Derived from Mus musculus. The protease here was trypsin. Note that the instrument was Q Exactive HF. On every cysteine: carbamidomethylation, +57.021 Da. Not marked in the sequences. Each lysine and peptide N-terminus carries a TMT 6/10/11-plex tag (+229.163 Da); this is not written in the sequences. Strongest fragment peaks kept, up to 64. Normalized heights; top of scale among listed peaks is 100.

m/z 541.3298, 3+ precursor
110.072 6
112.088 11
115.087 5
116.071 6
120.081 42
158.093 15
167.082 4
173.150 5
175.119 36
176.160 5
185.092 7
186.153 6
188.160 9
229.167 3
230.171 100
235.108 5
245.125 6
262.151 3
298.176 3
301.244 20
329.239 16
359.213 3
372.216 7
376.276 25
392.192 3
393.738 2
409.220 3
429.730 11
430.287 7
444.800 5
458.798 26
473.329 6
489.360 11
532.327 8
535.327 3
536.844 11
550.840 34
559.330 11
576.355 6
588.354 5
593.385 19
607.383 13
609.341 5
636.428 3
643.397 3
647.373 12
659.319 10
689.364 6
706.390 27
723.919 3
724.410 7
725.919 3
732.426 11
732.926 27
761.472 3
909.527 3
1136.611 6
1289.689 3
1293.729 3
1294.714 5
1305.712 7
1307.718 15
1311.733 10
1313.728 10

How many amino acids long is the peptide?
10 residues in total.

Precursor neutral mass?
Neutral mass = 3 × (m/z − 1.00728) = 1620.968 Da.

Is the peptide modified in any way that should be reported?
No.

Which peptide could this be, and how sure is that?
VTEKPSIFSR
Est. probability: 99%

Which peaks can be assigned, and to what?
112.088 imm R-NH3
120.081 imm F
158.093 y1-NH3
167.082 internal-PS-H2O
175.119 y1
185.092 internal-PS
230.171 intact tag
235.108 internal-FS
245.125 y2-NH3
262.151 y2
298.176 internal-PSI
301.244 a1
329.239 b1
392.192 y3-NH3
409.220 y3
430.287 b2
458.798 b4²⁺
532.327 y7²⁺
535.327 prec-H2O³⁺
550.840 b6²⁺
559.330 b3
588.354 internal-TEK
607.383 b7²⁺
609.341 y5
647.373 y9²⁺
689.364 y6-NH3
706.390 y6
1293.729 y9

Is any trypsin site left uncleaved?
No.

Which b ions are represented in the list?
b1, b2, b3, b4, b6 and b7.